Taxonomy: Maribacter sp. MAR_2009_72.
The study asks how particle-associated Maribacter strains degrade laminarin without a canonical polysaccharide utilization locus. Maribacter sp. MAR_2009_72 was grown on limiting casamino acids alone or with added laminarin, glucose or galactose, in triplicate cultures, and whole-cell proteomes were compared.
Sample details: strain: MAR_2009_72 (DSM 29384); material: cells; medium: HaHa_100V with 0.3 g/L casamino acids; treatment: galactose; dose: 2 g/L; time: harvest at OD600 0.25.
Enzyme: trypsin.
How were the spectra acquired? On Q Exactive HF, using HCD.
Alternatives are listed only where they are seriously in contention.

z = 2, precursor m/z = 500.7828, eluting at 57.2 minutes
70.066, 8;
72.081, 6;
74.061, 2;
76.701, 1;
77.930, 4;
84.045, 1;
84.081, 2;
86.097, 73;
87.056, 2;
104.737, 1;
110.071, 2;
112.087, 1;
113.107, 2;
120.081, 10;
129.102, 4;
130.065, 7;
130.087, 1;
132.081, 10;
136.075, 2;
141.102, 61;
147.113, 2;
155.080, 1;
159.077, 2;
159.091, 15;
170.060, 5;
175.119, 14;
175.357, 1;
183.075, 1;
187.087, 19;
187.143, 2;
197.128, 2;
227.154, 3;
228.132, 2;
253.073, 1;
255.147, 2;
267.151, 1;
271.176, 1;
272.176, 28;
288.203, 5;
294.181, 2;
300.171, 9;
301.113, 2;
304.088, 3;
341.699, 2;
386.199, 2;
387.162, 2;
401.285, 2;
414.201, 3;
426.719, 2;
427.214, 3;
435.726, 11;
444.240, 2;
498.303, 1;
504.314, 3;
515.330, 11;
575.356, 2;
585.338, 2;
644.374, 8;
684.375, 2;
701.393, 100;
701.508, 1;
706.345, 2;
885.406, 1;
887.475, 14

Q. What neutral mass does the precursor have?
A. The m/z less the proton mass (1.00728), all multiplied by 2, is 999.551 Da.

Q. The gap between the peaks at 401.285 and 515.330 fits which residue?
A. The peaks are 114.045 apart, matching asparagine (N) with residue mass 114.043.

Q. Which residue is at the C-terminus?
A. Arginine (R)

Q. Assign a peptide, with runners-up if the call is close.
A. LWGENLLR, 99%

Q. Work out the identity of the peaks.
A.
84.05: immonium E-H2O
86.10: immonium L/I
87.06: immonium N
112.09: immonium R-NH3
159.09: immonium W
175.12: y1
228.13: NL internal
271.18: y2-NH3
272.18: a2
288.20: y2
300.17: b2
301.11: GEN internal
401.29: y3
414.20: GENL internal
435.73: y7-NH3++
444.24: y7++
498.30: y4-NH3
515.33: y4
644.37: y5
684.38: y6-NH3
701.39: y6
887.48: y7